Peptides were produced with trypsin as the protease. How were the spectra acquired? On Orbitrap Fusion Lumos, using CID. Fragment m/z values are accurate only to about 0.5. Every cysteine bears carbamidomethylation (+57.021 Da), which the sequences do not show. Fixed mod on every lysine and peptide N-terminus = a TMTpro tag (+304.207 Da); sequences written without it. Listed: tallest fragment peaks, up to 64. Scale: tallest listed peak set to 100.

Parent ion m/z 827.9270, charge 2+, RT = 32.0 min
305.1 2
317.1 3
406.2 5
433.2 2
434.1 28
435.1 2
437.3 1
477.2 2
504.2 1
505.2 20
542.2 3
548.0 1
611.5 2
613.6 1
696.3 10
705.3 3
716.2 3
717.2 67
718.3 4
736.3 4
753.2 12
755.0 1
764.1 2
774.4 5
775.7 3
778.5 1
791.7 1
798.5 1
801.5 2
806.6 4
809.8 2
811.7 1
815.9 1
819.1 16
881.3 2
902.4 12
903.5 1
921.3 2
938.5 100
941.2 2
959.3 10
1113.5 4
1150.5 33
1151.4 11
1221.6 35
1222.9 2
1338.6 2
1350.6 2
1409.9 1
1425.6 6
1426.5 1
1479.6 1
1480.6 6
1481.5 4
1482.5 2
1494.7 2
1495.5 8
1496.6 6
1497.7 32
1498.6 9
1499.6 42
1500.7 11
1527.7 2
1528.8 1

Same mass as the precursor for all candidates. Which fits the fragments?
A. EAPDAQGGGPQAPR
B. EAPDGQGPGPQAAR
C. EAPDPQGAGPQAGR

Pick B, EAPDGQGPGPQAAR. The b and y ions that match come to 8 for A, 19 for B and 8 for C.

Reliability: 99%
Assigned peaks: 317.1 = y3 | 406.2 = a1 | 434.1 = b1 | 435.1 = b1 isotope | 477.2 = a2 | 505.2 = b2 | 542.2 = y5 | 696.3 = y7 | 717.2 = b4 | 718.3 = b4 isotope | 736.3 = y8-NH3 | 753.2 = y8 | 774.4 = b5 | 819.1 = precursor-H2O 2+ | 881.3 = y9 | 902.4 = b6 | 903.5 = b6 isotope | 938.5 = y10 | 959.3 = b7 | 1113.5 = b9 | 1150.5 = y12 | 1151.4 = y12 isotope | 1221.6 = y13 | 1338.6 = b11 | 1480.6 = b13 | 1481.5 = b13 isotope